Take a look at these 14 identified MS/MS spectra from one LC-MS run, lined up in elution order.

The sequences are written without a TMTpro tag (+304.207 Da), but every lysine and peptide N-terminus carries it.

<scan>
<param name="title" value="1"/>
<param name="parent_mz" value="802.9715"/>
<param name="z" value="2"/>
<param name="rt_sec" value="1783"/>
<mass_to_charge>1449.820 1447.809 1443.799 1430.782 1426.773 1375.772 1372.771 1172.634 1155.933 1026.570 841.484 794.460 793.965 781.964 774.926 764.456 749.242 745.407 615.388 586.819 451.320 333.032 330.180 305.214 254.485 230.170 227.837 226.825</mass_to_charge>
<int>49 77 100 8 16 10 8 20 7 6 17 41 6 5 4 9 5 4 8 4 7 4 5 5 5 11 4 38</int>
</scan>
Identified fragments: {"451.320": "y1", "764.456": "y4", "615.388": "b3", "841.484": "b5", "1026.570": "b7", "793.965": "parent-H2O^2+", "794.460": "parent-NH3^2+", "305.214": "intact tag"}
Ranking:
1. GPRPEGQQK | near certain, 98%
Formula: C57[13C]14H119N17[15N]4O20; Theoretical neutral mass: 1603.9291 Da; Bond coverage: 4 of 8; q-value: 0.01

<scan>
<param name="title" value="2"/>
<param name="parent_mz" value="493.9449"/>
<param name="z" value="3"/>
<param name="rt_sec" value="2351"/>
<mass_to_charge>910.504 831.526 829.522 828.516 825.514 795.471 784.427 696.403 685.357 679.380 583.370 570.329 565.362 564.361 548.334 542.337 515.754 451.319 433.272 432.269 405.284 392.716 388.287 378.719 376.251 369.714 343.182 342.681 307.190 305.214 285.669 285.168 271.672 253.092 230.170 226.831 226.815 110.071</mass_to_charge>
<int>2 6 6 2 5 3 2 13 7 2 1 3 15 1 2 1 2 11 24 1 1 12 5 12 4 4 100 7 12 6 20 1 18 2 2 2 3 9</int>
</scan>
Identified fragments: {"451.319": "y1", "565.362": "y2", "696.403": "y3", "795.471": "y4", "910.504": "y5", "376.251": "b1", "433.272": "b2", "570.329": "b3", "285.669": "b3^2+", "685.357": "b4", "343.182": "b4^2+", "784.427": "b5", "392.716": "b5^2+", "548.334": "y2-NH3", "679.380": "y3-NH3", "542.337": "a3", "253.092": "internal HD", "110.071": "H immonium", "305.214": "intact tag"}
Ranking:
1. AGHDVMNK | near certain, 99%
Formula: C51[13C]14H108N14[15N]4O18S; Theoretical neutral mass: 1478.8161 Da; Bond coverage: 7 of 7; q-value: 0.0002

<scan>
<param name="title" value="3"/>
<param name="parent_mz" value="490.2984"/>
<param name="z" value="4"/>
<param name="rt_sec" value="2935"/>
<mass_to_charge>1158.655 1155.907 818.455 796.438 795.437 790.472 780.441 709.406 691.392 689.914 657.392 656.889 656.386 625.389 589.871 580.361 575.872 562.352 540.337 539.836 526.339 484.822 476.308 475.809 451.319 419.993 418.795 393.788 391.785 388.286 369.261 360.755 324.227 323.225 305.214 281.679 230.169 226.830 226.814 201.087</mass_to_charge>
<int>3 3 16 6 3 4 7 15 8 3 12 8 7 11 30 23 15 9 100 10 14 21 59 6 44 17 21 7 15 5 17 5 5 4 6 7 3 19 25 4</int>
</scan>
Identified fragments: {"451.319": "y1", "580.361": "y2", "709.406": "y3", "780.441": "y4", "369.261": "b1^2+", "418.795": "b2^2+", "476.308": "b3^2+", "540.337": "b4^2+", "589.871": "b5^2+", "625.389": "b6^2+", "689.914": "b7^2+", "562.352": "y2-H2O", "281.679": "y2-H2O^2+", "691.392": "y3-H2O", "201.087": "internal AE", "305.214": "intact tag"}
Ranking:
1. KVDQVAEEK | near certain, 99%
Formula: C68[13C]21H151N15[15N]6O26; Theoretical neutral mass: 1957.1666 Da; Bond coverage: 8 of 8; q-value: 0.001

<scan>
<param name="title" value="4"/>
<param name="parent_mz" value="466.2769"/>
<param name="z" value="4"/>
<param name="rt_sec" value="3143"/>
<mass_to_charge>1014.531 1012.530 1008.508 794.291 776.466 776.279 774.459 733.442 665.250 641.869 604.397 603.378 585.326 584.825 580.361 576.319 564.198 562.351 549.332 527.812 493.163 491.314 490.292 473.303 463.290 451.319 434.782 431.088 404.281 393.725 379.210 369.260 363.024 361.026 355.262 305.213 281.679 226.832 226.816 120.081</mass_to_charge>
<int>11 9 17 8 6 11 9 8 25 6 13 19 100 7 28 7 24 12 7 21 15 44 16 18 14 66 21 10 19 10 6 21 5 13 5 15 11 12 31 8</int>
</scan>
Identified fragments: {"451.319": "y1", "580.361": "y2", "369.260": "b1^2+", "434.782": "b2^2+", "463.290": "b3^2+", "527.812": "b4^2+", "585.326": "b5^2+", "641.869": "b6^2+", "562.351": "y2-H2O", "281.679": "y2-H2O^2+", "576.319": "b5-H2O^2+", "305.213": "intact tag"}
Ranking:
1. KMGEDLEK | near certain, 99%
Formula: C63[13C]21H143N13[15N]6O24S; Theoretical neutral mass: 1861.0801 Da; Bond coverage: 7 of 7; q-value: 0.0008

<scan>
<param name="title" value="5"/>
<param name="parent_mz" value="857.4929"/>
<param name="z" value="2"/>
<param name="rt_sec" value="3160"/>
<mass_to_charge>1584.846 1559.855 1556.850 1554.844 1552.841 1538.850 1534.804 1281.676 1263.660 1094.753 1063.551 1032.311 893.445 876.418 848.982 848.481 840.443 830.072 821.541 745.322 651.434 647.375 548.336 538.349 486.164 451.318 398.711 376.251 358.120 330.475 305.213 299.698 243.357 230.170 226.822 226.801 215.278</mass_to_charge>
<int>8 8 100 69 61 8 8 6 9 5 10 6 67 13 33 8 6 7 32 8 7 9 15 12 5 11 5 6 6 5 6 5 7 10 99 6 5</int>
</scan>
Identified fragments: {"451.318": "y1", "538.349": "y2", "651.434": "y3", "821.541": "y5", "647.375": "b3", "893.445": "b5", "1063.551": "b7", "1263.660": "b9", "876.418": "b5-NH3", "848.481": "parent-H2O^2+", "848.982": "parent-NH3^2+", "305.213": "intact tag"}
Ranking:
1. RGEMDAVISK | near certain, 99%
Formula: C61[13C]14H130N16[15N]4O22S; Theoretical neutral mass: 1712.9740 Da; Bond coverage: 5 of 9; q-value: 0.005

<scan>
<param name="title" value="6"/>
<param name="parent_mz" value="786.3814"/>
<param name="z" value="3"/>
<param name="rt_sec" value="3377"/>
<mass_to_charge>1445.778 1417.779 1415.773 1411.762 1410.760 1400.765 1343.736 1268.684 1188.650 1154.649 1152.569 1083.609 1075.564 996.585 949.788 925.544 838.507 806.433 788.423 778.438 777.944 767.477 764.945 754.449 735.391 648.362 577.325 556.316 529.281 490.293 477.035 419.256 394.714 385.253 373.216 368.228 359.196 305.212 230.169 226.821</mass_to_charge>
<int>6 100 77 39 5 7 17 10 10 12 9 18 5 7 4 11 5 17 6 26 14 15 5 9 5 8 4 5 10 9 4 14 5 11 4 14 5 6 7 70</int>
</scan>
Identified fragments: {"373.216": "y3", "1152.569": "y10", "419.256": "b1", "556.316": "b2", "788.423": "y7-NH3", "394.714": "y7-NH3^2+", "305.212": "intact tag"}
Ranking:
1. NHYYEGHSMESVVFPTR | very likely, 90%
Formula: C99[13C]7H154N26[15N]2O31S; Theoretical neutral mass: 2356.1231 Da; Bond coverage: 4 of 16; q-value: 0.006
Another precursor seems to contribute: NASASAPTALPLR/2 at m/z 786.95, with y3 385.253, b2 490.293, b3 577.325, b4 648.362, b5 735.391, y7 767.477, b6 806.433, y9 925.544, y10 996.585, b9 1075.564, y11 1083.609, y12 1154.649, b10 1188.650

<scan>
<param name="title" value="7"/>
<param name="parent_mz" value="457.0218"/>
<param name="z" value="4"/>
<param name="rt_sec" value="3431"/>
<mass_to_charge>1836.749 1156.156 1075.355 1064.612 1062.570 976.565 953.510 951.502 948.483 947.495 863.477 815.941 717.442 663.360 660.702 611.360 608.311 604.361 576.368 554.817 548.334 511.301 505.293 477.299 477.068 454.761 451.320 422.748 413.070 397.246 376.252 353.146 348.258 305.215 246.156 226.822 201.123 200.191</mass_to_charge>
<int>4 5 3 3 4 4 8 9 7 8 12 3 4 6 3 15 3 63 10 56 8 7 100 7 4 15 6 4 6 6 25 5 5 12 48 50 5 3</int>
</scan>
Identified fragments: {"246.156": "y2", "397.246": "y4^2+", "454.761": "y5^2+", "511.301": "y6^2+", "554.817": "y7^2+", "611.360": "y8^2+", "376.252": "b1", "505.293": "b2", "604.361": "b3", "717.442": "b4", "348.258": "a1", "477.299": "a2", "576.368": "a3", "201.123": "internal IS", "548.334": "internal DK", "663.360": "internal DKD", "305.215": "intact tag"}
Ranking:
1. AEVISIDKDAR | near certain, 99%
Formula: C67[13C]14H139N17[15N]4O25; Theoretical neutral mass: 1824.0602 Da; Bond coverage: 8 of 10; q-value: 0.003

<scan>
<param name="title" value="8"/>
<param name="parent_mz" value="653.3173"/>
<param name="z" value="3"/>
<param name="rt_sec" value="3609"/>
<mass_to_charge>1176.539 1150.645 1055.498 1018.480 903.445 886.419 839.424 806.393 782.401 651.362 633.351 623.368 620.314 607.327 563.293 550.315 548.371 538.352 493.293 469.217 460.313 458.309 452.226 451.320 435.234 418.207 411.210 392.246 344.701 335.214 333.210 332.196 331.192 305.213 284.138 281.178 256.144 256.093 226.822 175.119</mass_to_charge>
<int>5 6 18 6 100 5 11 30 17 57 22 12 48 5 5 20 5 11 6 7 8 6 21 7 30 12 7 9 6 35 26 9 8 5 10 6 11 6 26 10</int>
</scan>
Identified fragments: {"175.119": "y1", "435.234": "y3", "563.293": "y4", "620.314": "y5", "806.393": "y6", "903.445": "y7", "452.226": "y7^2+", "1018.480": "y8", "1176.539": "y10", "392.246": "b1", "493.293": "b2", "550.315": "b3", "651.362": "b4", "782.401": "b5", "839.424": "b6", "1055.498": "b8", "418.207": "y3-NH3", "886.419": "y7-NH3", "633.351": "b4-H2O", "623.368": "a4", "256.144": "internal PW-CO", "284.138": "internal PW", "469.217": "internal PWGQ", "305.213": "intact tag"}
Ranking:
1. STGTMGTDPWGQPYR | near certain, 99%
Formula: C79[13C]7H129N21[15N]2O27S; Theoretical neutral mass: 1956.9325 Da; Bond coverage: 13 of 14; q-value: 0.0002

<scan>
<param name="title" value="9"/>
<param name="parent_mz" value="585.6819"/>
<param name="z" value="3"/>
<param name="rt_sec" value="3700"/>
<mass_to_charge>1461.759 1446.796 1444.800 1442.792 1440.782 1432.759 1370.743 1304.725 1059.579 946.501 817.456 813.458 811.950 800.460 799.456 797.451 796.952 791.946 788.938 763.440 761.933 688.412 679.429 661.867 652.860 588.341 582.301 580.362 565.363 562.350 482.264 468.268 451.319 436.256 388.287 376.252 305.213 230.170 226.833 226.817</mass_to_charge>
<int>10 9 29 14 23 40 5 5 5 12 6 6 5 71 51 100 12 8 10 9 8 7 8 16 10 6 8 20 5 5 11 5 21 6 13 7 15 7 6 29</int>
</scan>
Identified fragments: {"451.319": "y1", "580.362": "y2", "679.429": "y3", "436.256": "b1", "482.264": "b5^2+", "588.341": "b7^2+", "1304.725": "b8", "652.860": "b8^2+", "562.350": "y2-H2O", "688.412": "b3-NH3", "817.456": "b4-NH3", "946.501": "b5-NH3", "1059.579": "b6-NH3", "305.213": "intact tag"}
Ranking:
1. MLREELVEK | near certain, 99%
Formula: C65[13C]14H137N15[15N]4O22S; Theoretical neutral mass: 1754.0257 Da; Bond coverage: 5 of 8; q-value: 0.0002

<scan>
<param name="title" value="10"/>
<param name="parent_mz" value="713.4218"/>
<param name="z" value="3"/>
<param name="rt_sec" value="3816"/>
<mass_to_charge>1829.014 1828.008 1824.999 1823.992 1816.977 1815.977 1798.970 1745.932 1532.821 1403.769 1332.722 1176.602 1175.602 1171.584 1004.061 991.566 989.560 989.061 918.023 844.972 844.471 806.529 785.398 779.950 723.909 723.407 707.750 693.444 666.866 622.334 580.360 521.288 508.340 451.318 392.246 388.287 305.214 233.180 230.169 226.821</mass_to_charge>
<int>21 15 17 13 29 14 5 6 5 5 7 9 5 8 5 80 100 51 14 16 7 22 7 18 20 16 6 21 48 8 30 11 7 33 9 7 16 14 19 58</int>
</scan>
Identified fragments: {"451.318": "y1", "580.360": "y2", "693.444": "y3", "806.529": "y4", "392.246": "b1", "521.288": "b2", "622.334": "b3", "785.398": "b4", "1332.722": "b6", "666.866": "b6^2+", "723.407": "b7^2+", "779.950": "b8^2+", "844.471": "b9^2+", "707.750": "parent-NH3^3+", "305.214": "intact tag", "723.909": "b7^2+ 13C"}
Ranking:
1. SETYKDIIEK | near certain, 99%
Formula: C78[13C]21H163N15[15N]6O29; Theoretical neutral mass: 2137.2452 Da; Bond coverage: 8 of 9; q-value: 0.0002

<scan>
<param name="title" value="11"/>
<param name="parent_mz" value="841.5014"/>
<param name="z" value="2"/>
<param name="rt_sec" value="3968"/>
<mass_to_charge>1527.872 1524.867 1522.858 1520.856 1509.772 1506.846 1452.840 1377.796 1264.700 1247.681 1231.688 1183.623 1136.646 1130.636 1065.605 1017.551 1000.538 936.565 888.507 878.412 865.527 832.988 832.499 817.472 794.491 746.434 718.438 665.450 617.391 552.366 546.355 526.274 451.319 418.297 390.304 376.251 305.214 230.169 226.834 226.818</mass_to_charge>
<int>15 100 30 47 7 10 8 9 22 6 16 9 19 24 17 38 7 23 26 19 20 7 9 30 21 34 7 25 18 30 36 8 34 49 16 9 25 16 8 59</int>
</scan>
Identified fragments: {"451.319": "y1", "552.366": "y2", "665.450": "y3", "794.491": "y4", "865.527": "y5", "936.565": "y6", "1065.605": "y7", "1136.646": "y8", "1264.700": "y9", "418.297": "b1", "546.355": "b2", "617.391": "b3", "746.434": "b4", "817.472": "b5", "888.507": "b6", "1017.551": "b7", "1130.636": "b8", "1231.688": "b9", "1247.681": "y9-NH3", "390.304": "a1", "718.438": "a4", "832.499": "parent-H2O^2+", "832.988": "parent-NH3^2+", "305.214": "intact tag"}
Ranking:
1. LQAEAAELTK | near certain, 99%
Formula: C62[13C]14H130N14[15N]4O23; Theoretical neutral mass: 1680.9907 Da; Bond coverage: 9 of 9; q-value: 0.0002

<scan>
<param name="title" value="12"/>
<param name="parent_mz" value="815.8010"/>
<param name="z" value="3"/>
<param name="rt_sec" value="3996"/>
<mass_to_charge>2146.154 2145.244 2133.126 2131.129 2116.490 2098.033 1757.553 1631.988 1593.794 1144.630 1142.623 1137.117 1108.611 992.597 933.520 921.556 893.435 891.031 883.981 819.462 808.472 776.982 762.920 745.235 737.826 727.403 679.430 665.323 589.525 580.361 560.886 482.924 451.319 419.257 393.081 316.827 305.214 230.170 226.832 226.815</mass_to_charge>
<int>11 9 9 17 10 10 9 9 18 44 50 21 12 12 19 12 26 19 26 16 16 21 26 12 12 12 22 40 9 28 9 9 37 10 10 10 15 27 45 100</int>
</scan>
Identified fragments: {"451.319": "y1", "580.361": "y2", "679.430": "y3", "808.472": "y4", "921.556": "y5", "992.597": "y6", "776.982": "y8^2+", "891.031": "y10^2+", "419.257": "b1", "665.323": "b3", "893.435": "b5", "727.403": "b7^2+", "762.920": "b8^2+", "819.462": "b9^2+", "883.981": "b10^2+", "933.520": "b11^2+", "305.214": "intact tag"}
Ranking:
1. NMDIDKQALEVEK | near certain, 99%
Formula: C88[13C]21H184N20[15N]6O33S; Theoretical neutral mass: 2444.3766 Da; Bond coverage: 9 of 12; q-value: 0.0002

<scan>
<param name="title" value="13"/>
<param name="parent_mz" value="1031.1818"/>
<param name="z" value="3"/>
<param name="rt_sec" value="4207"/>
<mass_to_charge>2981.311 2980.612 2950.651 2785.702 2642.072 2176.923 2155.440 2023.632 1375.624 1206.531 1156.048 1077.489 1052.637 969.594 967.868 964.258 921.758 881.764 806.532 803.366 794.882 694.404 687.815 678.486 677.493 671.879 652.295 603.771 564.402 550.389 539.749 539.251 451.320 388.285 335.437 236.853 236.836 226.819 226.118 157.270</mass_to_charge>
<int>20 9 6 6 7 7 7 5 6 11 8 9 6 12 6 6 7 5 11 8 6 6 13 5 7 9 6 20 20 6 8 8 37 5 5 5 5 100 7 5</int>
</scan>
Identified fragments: {"451.320": "y1", "564.402": "y2", "677.493": "y3", "806.532": "y4", "969.594": "y5", "1077.489": "b7", "539.251": "b7^2+", "1206.531": "b8", "603.771": "b8^2+", "652.295": "b9^2+", "687.815": "b10^2+", "1052.637": "y6-CH4SO", "803.366": "b12-NH3^2+", "539.749": "b7^2+ 13C"}
Ranking:
1. YGHNEGDEPAFTQPQM(+15.99)YELIK | very likely, 90%
Formula: C126[13C]14H209N29[15N]4O43S; Theoretical neutral mass: 3090.5254 Da; Bond coverage: 9 of 20; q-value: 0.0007

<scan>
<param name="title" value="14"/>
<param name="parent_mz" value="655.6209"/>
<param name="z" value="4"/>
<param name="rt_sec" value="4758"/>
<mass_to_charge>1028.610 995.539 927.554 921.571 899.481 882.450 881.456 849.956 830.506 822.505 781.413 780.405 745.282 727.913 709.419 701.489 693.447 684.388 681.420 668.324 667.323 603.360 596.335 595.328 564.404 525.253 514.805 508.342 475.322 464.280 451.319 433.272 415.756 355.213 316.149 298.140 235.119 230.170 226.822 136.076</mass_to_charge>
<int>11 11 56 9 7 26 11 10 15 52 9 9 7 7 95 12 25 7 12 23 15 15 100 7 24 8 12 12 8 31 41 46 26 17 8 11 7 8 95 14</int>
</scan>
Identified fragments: {"451.319": "y1", "564.404": "y2", "693.447": "y3", "830.506": "y4", "415.756": "y4^2+", "927.554": "y5", "464.280": "y5^2+", "1028.610": "y6", "514.805": "y6^2+", "727.913": "y10^2+", "849.956": "y12^2+", "899.481": "y13^2+", "433.272": "b1", "596.335": "b2", "709.419": "b3", "822.505": "b4", "921.571": "b5", "681.420": "a3", "235.119": "internal PH", "136.076": "Y immonium"}
Ranking:
1. QYLIVDEAQNLTPHEIK | near certain, 99%
Formula: C106[13C]14H193N25[15N]4O35; Theoretical neutral mass: 2618.4565 Da; Bond coverage: 12 of 16; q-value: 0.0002

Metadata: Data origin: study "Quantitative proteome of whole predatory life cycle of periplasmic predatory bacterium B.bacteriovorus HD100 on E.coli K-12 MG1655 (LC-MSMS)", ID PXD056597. Sample source (organism): Bdellovibrio bacteriovorus HD100. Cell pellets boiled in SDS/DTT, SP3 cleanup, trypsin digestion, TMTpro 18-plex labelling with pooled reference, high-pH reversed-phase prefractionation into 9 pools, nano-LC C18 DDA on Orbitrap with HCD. Experimental condition: strain: HD100 and K-12 MG1655; material: cell pellet; genotype: wild type; medium: Ca/HEPES buffer. Digest: trypsin. MS instrument: Orbitrap Fusion Lumos.